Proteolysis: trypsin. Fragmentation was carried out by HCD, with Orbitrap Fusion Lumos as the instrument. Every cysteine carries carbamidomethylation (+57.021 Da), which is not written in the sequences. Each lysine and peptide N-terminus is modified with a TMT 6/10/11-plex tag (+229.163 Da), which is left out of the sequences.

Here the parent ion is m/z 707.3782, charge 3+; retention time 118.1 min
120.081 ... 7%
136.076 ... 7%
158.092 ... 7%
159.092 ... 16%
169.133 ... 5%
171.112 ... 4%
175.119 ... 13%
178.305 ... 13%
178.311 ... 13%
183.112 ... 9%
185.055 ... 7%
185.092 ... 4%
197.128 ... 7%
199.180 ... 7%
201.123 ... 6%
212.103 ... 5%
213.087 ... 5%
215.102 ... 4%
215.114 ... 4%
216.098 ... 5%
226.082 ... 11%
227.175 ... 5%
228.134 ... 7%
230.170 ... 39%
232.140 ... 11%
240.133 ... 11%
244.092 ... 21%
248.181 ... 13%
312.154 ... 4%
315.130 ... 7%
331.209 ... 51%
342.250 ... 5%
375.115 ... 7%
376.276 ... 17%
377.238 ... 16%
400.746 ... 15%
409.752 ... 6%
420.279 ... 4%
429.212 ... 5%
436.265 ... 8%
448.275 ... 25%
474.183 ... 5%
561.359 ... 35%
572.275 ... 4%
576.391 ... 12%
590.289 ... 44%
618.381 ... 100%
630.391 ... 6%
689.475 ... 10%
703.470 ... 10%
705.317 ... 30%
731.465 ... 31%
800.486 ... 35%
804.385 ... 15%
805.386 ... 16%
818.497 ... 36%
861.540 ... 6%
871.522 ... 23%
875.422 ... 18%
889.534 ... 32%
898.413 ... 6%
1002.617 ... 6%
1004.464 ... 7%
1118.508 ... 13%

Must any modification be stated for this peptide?
No modifications to list.

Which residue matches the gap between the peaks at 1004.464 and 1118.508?
It works out to 114.044, which fits asparagine (N) (residue mass 114.043).

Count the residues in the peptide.
It contains 19 residues.

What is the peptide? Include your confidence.
* FALGISAINEAVDSGDVGR	99%

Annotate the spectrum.
175.119 -> y1+ | 232.140 -> y2+ | 331.209 -> y3+ | 590.289 -> y6+ | 705.317 -> y7+ | 804.385 -> y8+ | 875.422 -> y9+ | 1004.464 -> y10+ | 1118.508 -> y11+ | 377.238 -> b1+ | 448.275 -> b2+ | 561.359 -> b3+ | 618.381 -> b4+ | 731.465 -> b5+ | 818.497 -> b6+ | 889.534 -> b7+ | 1002.617 -> b8+ | 158.092 -> y1-NH3+ | 215.114 -> y2-NH3+ | 429.212 -> y4-NH3+ | 572.275 -> y6-H2O+ | 800.486 -> b6-H2O+ | 871.522 -> b7-H2O+ | 420.279 -> a2+ | 703.470 -> a5+ | 861.540 -> a7+ | 171.112 -> internal LG | 183.112 -> internal IS-H2O | 201.123 -> internal IS | 215.102 -> internal VD | 216.098 -> internal NE-CO | 226.082 -> internal NE-H2O | 228.134 -> internal IN | 244.092 -> internal NE | 315.130 -> internal NEA | 375.115 -> internal DSGD | 120.081 -> Imm-F | 230.170 -> cleaved tag